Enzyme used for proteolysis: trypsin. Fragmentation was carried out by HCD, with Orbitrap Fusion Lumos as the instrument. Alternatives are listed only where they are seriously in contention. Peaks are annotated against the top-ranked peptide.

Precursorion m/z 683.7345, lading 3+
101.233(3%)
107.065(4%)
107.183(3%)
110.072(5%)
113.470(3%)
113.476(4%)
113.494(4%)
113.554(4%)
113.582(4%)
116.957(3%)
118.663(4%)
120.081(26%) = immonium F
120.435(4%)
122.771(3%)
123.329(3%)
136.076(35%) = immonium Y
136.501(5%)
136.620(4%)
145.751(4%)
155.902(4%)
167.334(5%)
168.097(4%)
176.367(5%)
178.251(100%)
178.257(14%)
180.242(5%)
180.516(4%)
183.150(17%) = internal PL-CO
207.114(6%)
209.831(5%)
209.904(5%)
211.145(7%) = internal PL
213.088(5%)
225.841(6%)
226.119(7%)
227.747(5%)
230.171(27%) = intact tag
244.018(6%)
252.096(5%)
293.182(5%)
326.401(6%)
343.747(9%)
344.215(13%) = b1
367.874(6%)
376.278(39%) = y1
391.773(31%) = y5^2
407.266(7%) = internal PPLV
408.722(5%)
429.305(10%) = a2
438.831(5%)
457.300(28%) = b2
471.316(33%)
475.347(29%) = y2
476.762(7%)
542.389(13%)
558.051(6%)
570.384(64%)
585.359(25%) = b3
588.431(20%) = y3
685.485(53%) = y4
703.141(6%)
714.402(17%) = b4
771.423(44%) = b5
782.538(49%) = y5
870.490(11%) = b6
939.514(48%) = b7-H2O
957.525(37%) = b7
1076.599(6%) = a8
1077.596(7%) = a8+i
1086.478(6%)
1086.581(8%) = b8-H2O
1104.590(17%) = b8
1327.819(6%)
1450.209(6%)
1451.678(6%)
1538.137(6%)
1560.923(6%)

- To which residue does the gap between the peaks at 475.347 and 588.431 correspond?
  Delta = 113.084; match: leucine or isoleucine (L/I) (residue mass 113.084).

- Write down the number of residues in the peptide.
  The peptide has 14 residues.

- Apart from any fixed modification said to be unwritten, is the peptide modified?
  Yes, the peptide is modified: a TMT 6/10/11-plex tag on the N-terminus and a TMT 6/10/11-plex tag on K14.

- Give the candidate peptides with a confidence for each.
  [TMT6plex]-NIQEGVSFYPPLVK[TMT6plex] (99%)

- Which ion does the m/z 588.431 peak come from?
  Assignment for m/z 588.431: y3, i.e. the last 3 residues (LVK), charge 1+.